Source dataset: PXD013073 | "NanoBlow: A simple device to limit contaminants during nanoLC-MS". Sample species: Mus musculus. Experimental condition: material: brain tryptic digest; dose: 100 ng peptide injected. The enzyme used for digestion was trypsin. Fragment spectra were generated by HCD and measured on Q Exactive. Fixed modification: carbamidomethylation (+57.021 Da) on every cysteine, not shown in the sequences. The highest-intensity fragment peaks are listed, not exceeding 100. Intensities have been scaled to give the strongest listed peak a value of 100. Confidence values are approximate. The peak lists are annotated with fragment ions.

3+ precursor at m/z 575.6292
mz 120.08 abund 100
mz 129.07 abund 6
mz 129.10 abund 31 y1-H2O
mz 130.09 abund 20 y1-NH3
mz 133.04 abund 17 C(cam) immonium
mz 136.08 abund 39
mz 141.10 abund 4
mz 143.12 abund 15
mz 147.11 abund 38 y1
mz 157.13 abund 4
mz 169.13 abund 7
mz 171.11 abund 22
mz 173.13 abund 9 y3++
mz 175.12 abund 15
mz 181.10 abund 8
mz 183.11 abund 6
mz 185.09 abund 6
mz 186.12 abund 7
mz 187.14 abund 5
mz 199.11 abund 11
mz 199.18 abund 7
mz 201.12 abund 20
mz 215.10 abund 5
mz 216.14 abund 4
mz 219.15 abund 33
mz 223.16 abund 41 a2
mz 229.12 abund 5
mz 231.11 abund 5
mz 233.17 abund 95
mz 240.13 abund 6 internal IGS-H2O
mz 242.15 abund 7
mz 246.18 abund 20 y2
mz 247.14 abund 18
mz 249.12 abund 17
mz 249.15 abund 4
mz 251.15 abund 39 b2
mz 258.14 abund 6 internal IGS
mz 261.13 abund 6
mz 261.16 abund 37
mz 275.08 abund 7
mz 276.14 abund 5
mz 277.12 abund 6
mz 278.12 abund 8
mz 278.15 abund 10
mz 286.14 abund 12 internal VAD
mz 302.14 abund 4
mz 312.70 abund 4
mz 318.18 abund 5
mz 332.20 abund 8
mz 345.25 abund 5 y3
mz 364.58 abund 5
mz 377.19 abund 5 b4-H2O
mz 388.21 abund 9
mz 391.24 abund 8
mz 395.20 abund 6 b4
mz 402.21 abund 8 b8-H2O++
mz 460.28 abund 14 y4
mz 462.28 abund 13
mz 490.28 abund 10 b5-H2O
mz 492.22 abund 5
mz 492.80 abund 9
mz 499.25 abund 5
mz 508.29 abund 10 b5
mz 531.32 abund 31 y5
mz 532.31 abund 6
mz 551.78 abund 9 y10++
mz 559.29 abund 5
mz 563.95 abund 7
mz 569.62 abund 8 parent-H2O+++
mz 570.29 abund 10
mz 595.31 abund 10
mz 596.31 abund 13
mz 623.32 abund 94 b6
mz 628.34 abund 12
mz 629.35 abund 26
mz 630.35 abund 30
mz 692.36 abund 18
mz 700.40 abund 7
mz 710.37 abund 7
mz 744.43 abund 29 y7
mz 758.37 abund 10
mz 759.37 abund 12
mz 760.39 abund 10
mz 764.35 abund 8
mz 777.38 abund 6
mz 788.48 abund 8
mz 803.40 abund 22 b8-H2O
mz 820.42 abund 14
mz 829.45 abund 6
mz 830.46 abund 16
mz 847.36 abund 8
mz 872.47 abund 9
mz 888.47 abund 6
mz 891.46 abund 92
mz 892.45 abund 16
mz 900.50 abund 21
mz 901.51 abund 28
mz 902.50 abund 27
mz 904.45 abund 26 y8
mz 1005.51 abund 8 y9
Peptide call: HIGSIDPTCNVADVVK
Probability: 0.99
Molecular formula: C73H121N21O25S; Precursor mass error: +5.5 ppm; Explained intensity: 33%; Organism: Mus musculus